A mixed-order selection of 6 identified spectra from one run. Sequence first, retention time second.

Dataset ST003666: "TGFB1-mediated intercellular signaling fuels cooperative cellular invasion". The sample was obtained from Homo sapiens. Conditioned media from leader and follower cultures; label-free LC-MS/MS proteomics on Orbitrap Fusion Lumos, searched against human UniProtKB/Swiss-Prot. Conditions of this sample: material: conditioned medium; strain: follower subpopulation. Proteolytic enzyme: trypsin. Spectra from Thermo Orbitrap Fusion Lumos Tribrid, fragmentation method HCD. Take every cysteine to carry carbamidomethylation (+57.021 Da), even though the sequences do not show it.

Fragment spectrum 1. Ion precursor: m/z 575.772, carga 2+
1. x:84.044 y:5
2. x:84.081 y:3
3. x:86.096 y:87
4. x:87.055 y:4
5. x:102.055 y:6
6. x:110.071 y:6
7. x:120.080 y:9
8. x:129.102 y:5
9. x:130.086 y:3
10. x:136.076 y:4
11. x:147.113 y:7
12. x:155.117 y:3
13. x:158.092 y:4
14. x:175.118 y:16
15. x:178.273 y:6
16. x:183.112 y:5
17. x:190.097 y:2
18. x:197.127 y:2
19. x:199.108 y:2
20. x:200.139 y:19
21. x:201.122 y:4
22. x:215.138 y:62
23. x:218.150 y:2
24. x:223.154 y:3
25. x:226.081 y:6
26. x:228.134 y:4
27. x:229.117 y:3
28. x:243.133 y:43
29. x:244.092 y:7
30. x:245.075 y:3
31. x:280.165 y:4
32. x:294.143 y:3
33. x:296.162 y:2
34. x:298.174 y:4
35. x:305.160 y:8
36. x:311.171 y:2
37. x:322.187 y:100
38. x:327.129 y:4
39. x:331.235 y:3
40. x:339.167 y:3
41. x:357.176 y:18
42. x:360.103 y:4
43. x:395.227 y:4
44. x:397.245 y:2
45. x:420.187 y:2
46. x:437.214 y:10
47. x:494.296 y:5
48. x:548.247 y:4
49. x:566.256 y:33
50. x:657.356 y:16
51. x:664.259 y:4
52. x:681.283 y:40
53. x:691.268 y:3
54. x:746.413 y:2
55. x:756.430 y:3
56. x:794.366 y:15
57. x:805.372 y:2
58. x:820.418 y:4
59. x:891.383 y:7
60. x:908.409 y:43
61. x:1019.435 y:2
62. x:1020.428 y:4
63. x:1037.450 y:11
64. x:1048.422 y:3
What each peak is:
y1 175.118
y2 322.187
y3 437.214
y4 566.256
y5 681.283
y6 794.366
y7 908.409
y8 1037.450
b2 243.133
b3 357.176
y1-NH3 158.092
y2-NH3 305.160
y3-NH3 420.187
y4-H2O 548.247
y5-NH3 664.259
y7-NH3 891.383
y8-H2O 1019.435
y8-NH3 1020.428
b3-H2O 339.167
a2 215.138
internal NI-CO 200.139
internal ID-CO 201.122
internal EN-H2O 226.081
internal NI 228.134
internal ID 229.117
internal EN 244.092
internal DE 245.075
internal DED 360.103
E-H2O immonium 84.044
L/I immonium 86.096
N immonium 87.055
E immonium 102.055
F immonium 120.080
ID: IENIDEDFR
Est. probability: 99%
RT (min): 19.7

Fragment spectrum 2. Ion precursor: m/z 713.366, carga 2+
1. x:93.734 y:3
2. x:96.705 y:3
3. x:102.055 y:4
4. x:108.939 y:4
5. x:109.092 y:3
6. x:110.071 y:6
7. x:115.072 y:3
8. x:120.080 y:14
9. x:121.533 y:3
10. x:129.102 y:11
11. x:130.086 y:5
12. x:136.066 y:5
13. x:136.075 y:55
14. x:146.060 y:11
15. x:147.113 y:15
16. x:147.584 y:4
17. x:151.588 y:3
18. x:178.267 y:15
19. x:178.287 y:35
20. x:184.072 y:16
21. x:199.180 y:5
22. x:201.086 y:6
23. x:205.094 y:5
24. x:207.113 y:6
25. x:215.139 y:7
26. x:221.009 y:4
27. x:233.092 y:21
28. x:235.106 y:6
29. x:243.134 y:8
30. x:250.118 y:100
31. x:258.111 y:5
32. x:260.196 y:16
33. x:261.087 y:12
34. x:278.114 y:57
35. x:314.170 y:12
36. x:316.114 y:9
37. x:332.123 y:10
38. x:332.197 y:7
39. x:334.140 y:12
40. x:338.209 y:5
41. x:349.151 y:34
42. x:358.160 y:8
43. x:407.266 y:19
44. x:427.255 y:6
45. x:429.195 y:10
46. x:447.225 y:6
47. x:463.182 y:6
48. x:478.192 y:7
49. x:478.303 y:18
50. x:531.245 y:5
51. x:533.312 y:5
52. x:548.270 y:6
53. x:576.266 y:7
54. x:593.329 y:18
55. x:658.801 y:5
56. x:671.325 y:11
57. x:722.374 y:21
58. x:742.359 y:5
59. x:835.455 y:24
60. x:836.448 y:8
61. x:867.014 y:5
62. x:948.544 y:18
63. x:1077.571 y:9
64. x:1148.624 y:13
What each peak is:
y1 147.113
y2 260.196
y3 407.266
y4 478.303
y5 593.329
y6 722.374
y7 835.455
y8 948.544
y9 1077.571
y10 1148.624
b2 278.114
b3 349.151
b4 478.192
y1-H2O 129.102
y1-NH3 130.086
b2-NH3 261.087
b3-NH3 332.123
a2 250.118
internal AE 201.086
internal YA-CO 207.113
internal EL-CO 215.139
internal YA 235.106
internal EL 243.134
internal AEL 314.170
internal EDA 316.114
internal AFL 332.197
internal DAF 334.140
internal LED 358.160
internal AELL 427.255
internal LEDA 429.195
internal DAFL 447.225
internal EDAF 463.182
E immonium 102.055
F immonium 120.080
Y immonium 136.075
ID: NYAELLEDAFLK
Est. probability: 99%
RT (min): 55.1

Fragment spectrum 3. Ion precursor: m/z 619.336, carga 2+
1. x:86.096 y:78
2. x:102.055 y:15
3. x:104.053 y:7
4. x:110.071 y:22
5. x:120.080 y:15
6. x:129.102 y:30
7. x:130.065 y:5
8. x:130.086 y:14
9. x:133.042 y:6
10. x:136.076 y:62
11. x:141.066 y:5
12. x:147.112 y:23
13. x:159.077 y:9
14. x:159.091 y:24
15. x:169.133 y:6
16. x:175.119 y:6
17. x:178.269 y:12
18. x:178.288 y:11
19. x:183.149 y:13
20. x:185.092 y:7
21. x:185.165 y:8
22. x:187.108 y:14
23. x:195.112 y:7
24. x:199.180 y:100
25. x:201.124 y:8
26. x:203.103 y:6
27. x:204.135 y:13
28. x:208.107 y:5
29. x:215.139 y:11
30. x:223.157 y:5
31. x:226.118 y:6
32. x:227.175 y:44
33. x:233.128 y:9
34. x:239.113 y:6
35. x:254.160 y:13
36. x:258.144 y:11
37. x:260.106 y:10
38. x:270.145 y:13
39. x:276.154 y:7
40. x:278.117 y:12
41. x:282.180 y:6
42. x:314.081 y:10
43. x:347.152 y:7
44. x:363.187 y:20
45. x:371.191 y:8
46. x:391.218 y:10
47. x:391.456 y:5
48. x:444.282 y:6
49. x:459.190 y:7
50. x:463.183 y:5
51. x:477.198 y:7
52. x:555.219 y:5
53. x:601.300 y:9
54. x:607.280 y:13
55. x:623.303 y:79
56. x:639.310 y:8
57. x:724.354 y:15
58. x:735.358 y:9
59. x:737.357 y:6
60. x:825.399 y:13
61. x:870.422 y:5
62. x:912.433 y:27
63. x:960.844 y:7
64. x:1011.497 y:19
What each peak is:
y1 147.112
y2 276.154
y3 363.187
y5 623.303
y6 724.354
y7 825.399
y8 912.433
y9 1011.497
b2 227.175
y1-H2O 129.102
y1-NH3 130.086
y2-H2O 258.144
a2 199.180
internal TT-H2O 185.092
internal VS 187.108
internal TT 203.103
internal PYSE 477.198
L/I immonium 86.096
E immonium 102.055
Y immonium 136.076
ID: LIVSTTPYSEK
Est. probability: 99%
RT (min): 19.5

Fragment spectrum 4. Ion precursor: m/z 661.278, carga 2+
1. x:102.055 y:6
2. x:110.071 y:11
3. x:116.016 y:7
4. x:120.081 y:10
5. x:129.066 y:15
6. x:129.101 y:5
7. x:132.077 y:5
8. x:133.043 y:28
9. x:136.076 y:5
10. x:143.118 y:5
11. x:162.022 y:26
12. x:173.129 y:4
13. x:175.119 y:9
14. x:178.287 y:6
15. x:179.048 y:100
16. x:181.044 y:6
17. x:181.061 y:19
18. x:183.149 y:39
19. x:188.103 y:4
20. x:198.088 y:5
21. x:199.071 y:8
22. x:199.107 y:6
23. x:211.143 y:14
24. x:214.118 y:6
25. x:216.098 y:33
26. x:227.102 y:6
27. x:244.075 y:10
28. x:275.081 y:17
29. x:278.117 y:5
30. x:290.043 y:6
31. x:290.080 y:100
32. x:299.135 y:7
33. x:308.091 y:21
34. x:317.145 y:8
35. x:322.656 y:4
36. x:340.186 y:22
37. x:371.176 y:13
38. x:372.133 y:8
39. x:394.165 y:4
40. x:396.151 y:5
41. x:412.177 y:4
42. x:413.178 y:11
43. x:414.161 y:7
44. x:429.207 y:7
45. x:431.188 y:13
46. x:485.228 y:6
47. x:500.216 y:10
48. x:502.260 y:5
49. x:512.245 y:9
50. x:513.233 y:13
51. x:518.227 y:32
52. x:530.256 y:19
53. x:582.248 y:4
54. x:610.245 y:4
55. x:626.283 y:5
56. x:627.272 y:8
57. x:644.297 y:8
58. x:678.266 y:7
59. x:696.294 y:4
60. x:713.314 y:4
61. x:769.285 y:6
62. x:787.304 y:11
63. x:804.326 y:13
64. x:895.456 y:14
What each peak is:
y1 179.048
y2 308.091
y4 518.227
b2 216.098
b3 317.145
b4 431.188
b5 530.256
b6 644.297
b7 804.326
y2-H2O 290.080
y4-H2O 500.216
b2-H2O 198.088
b2-NH3 199.071
b3-H2O 299.135
b4-H2O 413.178
b4-NH3 414.161
b5-H2O 512.245
b5-NH3 513.233
b6-H2O 626.283
b6-NH3 627.272
b7-NH3 787.304
a2 188.103
a5 502.260
internal PI-CO 183.149
internal PI 211.143
internal NV 214.118
internal NC 275.081
internal PIE 340.186
internal CPI 371.176
internal NCP 372.133
internal NTNV 429.207
E immonium 102.055
C(cam) immonium 133.043
ID: TNTNVNCPIEC
Est. probability: 99%
RT (min): 14.5

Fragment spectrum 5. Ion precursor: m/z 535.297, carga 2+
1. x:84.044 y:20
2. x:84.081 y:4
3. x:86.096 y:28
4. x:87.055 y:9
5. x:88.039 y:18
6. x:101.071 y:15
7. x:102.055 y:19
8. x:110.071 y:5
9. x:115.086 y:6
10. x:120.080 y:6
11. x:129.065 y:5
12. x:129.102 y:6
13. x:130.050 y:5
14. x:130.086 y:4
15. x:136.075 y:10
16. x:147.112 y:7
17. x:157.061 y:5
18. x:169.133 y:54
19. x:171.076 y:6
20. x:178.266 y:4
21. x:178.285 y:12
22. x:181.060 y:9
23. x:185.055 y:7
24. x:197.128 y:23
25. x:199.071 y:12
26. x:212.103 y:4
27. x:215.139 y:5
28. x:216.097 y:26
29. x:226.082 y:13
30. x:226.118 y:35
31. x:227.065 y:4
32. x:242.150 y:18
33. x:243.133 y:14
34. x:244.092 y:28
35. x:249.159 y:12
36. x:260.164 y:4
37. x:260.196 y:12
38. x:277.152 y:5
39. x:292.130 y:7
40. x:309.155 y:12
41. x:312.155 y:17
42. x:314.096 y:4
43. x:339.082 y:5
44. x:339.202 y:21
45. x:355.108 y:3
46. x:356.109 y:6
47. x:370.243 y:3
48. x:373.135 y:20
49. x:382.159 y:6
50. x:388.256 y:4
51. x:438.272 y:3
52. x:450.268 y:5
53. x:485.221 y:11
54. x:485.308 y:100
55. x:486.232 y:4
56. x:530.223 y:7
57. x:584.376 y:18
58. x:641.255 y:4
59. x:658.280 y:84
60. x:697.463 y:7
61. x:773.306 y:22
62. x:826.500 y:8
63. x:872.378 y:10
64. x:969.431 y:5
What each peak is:
y1 147.112
y2 260.196
y3 388.256
y4 485.308
y5 584.376
y6 697.463
y7 826.500
b2 244.092
b3 373.135
y1-H2O 129.102
y1-NH3 130.086
y3-H2O 370.243
b2-H2O 226.082
b2-NH3 227.065
b3-NH3 356.109
a1 87.055
a2 216.097
internal PQI 339.202
internal IVPQ 438.272
E-H2O immonium 84.044
K-NH3 immonium 84.081
L/I immonium 86.096
Q immonium 101.071
E immonium 102.055
ID: NEEIVPQIK
Est. probability: 99%
RT (min): 20.2

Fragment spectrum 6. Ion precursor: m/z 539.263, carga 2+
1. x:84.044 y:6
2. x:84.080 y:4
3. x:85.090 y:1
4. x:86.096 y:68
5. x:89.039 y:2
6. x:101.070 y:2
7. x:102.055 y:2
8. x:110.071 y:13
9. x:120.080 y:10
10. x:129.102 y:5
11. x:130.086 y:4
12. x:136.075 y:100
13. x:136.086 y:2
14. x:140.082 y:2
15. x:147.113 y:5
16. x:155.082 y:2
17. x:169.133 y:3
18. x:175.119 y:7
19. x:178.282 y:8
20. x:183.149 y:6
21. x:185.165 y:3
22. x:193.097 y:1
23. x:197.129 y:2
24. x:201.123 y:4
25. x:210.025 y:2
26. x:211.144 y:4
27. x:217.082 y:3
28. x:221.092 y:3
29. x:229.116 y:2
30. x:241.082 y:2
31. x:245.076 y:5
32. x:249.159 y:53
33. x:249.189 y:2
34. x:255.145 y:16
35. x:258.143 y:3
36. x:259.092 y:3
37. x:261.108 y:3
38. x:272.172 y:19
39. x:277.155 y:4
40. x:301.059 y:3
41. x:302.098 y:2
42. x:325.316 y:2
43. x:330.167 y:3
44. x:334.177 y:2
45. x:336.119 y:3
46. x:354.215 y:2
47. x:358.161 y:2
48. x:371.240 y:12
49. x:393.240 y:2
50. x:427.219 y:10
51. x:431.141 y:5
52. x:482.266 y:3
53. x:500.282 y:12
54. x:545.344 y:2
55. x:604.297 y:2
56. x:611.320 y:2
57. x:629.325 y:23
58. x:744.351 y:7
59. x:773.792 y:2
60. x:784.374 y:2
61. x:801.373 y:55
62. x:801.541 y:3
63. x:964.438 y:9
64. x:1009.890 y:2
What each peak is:
y1 175.119
y2 272.172
y3 371.240
y4 500.282
y5 629.325
y6 744.351
y7 801.373
y8 964.438
b2 277.155
b3 334.177
y2-NH3 255.145
y3-NH3 354.215
y5-H2O 611.320
a2 249.159
internal VP-CO 169.133
internal YG-CO 193.097
internal VP 197.129
internal EV-CO 201.123
internal DE-CO 217.082
internal YG 221.092
internal EV 229.116
internal EE-H2O 241.082
internal DE 245.076
internal EE 259.092
internal GDE 302.098
internal YGD 336.119
internal EEV 358.161
internal GDEE 431.141
E-H2O immonium 84.044
L/I immonium 86.096
E immonium 102.055
Y immonium 136.075
ID: LYGDEEVPR
Est. probability: 99%
RT (min): 13.3